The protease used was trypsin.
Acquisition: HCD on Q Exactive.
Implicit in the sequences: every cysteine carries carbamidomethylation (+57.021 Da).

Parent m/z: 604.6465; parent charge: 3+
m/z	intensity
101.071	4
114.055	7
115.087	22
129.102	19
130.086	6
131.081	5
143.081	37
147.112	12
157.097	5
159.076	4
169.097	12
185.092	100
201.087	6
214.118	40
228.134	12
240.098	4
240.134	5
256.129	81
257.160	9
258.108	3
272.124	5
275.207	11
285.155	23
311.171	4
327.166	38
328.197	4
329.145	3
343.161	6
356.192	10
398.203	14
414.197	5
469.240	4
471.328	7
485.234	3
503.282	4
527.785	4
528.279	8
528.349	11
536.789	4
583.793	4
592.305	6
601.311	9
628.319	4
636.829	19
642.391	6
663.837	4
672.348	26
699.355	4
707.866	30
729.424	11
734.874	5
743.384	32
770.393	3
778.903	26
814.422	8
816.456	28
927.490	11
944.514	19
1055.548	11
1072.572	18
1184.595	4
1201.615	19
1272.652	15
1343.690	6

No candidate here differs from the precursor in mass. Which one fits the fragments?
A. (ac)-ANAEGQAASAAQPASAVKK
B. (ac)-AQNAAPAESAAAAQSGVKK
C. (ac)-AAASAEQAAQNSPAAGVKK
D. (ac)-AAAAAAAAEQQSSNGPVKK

D, i.e. (ac)-AAAAAAAAEQQSSNGPVKK. b and y ions that find a matching peak: 3 for A, 3 for B, 9 for C and 26 for D.

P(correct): 99%
Ions assigned:
imm(Q): 101.071
b1: 114.055
int(AA-CO): 115.087
y1-H2O: 129.102
y1-NH3: 130.086
int(AA): 143.081
y1: 147.112
a2: 157.097
b2: 185.092
int(AE): 201.087
int(AAA): 214.118
a3: 228.134
int(EQ-H2O): 240.098
b3: 256.129
int(EQ): 258.108
int(AAE): 272.124
y2: 275.207
int(AAAA): 285.155
b4: 327.166
int(AEQ): 329.145
int(AAAE): 343.161
b5: 398.203
b6: 469.240
y4: 471.328
y10-H2O^2: 527.785
y10-NH3^2: 528.279
y5: 528.349
y10^2: 536.789
y11-H2O^2: 592.305
y11^2: 601.311
y12-NH3^2: 628.319
y12^2: 636.829
y6: 642.391
y13-NH3^2: 663.837
y13^2: 672.348
y14-NH3^2: 699.355
y14^2: 707.866
y7: 729.424
y15-NH3^2: 734.874
y15^2: 743.384
y16-NH3^2: 770.393
y16^2: 778.903
y17^2: 814.422
y8: 816.456
y9-NH3: 927.490
y9: 944.514
y10-NH3: 1055.548
y10: 1072.572
y11-NH3: 1184.595
y11: 1201.615
y12: 1272.652
y13: 1343.690